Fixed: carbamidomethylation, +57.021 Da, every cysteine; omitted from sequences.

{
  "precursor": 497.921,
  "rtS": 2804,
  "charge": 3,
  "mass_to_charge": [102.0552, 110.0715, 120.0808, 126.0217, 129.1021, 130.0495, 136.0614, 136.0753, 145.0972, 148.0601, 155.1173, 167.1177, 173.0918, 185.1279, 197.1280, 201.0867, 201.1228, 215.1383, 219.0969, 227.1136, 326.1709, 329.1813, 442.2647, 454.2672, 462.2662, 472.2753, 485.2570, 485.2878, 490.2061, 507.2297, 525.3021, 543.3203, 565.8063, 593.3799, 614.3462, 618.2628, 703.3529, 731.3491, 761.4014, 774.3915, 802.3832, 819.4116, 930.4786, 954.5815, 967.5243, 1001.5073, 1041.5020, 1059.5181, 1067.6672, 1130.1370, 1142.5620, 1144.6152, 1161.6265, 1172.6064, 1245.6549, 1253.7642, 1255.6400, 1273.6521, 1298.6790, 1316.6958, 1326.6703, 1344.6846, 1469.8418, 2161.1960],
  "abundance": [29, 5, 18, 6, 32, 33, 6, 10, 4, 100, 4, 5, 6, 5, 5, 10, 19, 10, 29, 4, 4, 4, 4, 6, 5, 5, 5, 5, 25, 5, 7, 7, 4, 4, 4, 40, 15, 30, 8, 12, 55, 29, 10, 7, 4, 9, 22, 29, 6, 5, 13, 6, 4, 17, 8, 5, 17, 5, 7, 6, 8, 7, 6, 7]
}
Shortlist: {"SRMDQLAKELTAE": "99%"}
PTMs: none
Calculated mass: 1490.7399 Da
Explained intensity: 68%
Bonds covered: 9 of 12
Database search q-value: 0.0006
Protein: Chromogranin-A (Chga, P26339)
Residues: 359-371
Stretches of unproven order: S1-D4
Interpreted peaks: y1 = 148.06; y2 = 219.10; y7 = 761.40; b4 = 490.21; b5 = 618.26; b6 = 731.35; b7 = 802.38; b8 = 930.48; b9 = 1059.52; b10 = 1172.61; b11 = 1273.65; b12 = 1344.68; y1-H2O = 130.05; y2-H2O = 201.09; b2-NH3 = 227.11; b9-H2O = 1041.50; b11-H2O = 1255.64; b12-H2O = 1326.67; a6 = 703.35; a7 = 774.39; a10 = 1144.62; a11 = 1245.65; a12 = 1316.70; int. TA-CO = 145.10; int. TA = 173.09; int. LA = 185.13; int. LT-H2O = 197.13; int. LT = 215.14; int. AKE = 329.18; int. LAKE = 442.26; int. KELT = 472.28; imm. E = 102.06

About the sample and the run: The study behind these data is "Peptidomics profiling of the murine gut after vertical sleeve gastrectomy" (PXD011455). Organism: Mus musculus. The study asks whether raised plasma GLP-1 and PYY after bariatric surgery come from changes in gut hormone production. Peptides were profiled in stomach, intestinal regions and pancreas of mice after vertical sleeve gastrectomy or sham surgery. Sample details: extract: 80% acetonitrile supernatant, HLB solid phase extraction, reduced and alkylated peptides. Was there a digestion step? No, the peptides were measured without protease treatment. Acquisition instrument: Q Exactive.